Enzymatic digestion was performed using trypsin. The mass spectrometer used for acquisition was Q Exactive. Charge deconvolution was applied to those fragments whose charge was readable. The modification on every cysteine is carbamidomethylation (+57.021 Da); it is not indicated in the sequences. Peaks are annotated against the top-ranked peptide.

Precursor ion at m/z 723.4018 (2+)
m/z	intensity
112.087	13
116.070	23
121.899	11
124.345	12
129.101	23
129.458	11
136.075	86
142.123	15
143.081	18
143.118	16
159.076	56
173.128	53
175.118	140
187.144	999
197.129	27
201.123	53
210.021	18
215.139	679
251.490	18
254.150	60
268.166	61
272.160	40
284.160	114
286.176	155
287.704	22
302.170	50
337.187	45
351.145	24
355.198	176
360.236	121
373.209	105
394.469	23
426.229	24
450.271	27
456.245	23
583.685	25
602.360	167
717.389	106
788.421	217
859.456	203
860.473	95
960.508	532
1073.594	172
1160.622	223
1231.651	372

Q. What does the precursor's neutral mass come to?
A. Neutral mass: 1444.789 Da; formula: (m/z − 1.00728) × 2.

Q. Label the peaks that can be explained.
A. 112.087 = imm(R-NH3), 143.081 = int AA, 159.076 = int AS, 173.128 = int SL-CO, 175.118 = y1, 187.144 = a2, 197.129 = b2-H2O, 201.123 = int SL, 215.139 = b2, 254.150 = int LAS-H2O, 268.166 = b3-H2O, 272.160 = int LAS, 284.160 = int SLT-H2O, 286.176 = b3, 302.170 = int SLT, 355.198 = b4-H2O, 360.236 = y3, 373.209 = b4, 602.360 = y5, 717.389 = y6, 788.421 = y7, 859.456 = y8, 960.508 = y9, 1073.594 = y10, 1160.622 = y11, 1231.651 = y12

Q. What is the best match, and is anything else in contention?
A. TLASLTAADLEGKR
Certainty: very strong, 99%
Other contenders: none close

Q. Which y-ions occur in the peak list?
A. y1, y3, y5, y6, y7, y8, y9, y10, y11 and y12.